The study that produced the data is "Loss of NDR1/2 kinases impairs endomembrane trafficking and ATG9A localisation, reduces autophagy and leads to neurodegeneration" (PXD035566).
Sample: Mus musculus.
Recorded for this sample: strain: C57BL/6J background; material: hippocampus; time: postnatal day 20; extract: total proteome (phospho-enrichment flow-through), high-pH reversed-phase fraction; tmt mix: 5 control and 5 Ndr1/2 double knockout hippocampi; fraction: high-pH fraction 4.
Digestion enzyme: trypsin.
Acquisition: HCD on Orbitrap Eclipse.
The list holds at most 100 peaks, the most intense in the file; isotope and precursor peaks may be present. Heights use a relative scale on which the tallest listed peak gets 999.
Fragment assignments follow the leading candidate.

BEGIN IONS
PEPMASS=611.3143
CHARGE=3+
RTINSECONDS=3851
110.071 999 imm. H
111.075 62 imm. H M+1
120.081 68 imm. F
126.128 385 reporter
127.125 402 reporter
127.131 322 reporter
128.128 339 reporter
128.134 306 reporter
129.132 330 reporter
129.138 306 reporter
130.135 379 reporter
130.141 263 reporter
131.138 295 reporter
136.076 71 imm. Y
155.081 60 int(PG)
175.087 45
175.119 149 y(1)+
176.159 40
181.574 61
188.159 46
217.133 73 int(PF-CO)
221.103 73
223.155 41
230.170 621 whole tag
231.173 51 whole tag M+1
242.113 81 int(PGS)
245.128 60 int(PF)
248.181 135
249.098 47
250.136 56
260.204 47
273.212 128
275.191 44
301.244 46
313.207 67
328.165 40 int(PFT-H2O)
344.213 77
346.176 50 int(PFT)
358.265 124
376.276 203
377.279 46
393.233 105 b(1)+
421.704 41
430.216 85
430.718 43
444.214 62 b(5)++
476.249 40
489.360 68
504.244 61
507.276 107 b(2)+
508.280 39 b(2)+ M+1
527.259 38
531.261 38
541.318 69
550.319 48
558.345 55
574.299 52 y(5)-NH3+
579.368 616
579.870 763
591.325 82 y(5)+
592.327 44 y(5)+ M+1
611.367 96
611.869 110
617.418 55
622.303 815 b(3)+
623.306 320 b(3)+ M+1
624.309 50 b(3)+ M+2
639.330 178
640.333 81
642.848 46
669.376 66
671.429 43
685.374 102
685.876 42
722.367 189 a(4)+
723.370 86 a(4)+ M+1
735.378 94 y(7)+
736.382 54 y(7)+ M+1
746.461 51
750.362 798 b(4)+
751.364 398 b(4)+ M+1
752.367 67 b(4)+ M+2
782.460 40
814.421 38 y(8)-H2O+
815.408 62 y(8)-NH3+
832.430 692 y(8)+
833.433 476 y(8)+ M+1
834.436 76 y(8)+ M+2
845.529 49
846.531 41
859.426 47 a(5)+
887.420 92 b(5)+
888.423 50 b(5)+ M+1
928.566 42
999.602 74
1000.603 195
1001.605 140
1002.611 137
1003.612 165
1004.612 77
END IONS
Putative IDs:
- [TMT6plex]-YNDQHIPGSPFTAR, 99%
Monoisotopic mass: 1830.9216 Da | Mass error: -0.3 ppm | Matched intensity: 67% | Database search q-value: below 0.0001 | Measured neutral mass: 1830.921 Da